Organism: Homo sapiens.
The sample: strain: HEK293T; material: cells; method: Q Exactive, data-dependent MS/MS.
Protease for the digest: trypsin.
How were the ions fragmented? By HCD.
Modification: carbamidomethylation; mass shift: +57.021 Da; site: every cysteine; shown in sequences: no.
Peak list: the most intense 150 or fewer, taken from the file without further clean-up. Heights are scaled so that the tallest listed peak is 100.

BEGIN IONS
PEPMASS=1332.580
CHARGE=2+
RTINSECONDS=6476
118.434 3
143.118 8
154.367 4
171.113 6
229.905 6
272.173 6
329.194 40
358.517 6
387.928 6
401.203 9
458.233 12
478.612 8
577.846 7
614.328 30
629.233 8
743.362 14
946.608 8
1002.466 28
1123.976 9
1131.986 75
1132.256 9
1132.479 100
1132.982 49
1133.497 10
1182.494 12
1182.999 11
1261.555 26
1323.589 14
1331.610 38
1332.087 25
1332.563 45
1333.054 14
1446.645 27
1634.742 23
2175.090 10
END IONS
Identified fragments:
143.118  a(2)
171.113  b(2)
272.173  y(2)
329.194  y(3)
401.203  b(4)
458.233  y(4)
614.328  y(6)
629.233  int(PQCDQ)
743.362  y(7)
1002.466  y(9)
1131.986  y(20)²⁺
1132.479  y(20)²⁺ M+1
1132.982  y(20)²⁺ M+2
1182.494  y(21)²⁺
1182.999  y(21)²⁺ M+1
1261.555  y(11)
1323.589  prec-NH3²⁺
1332.087  prec²⁺
1446.645  y(13)
1634.742  y(15)
Peptide matches: {"GIETPQCDQSTGQCVCVEGVEGPR isolated at M+1": 0.90}
PTMs: only the fixed ones; Species: Homo sapiens; Neutral mass: 2663.145 Da (M+1 peak); Order not shown by the fragments: G1-I2, P5-Q9, S10-T11, G12-Q13, C14-V15, C16-V17, G19-V20, P23-R24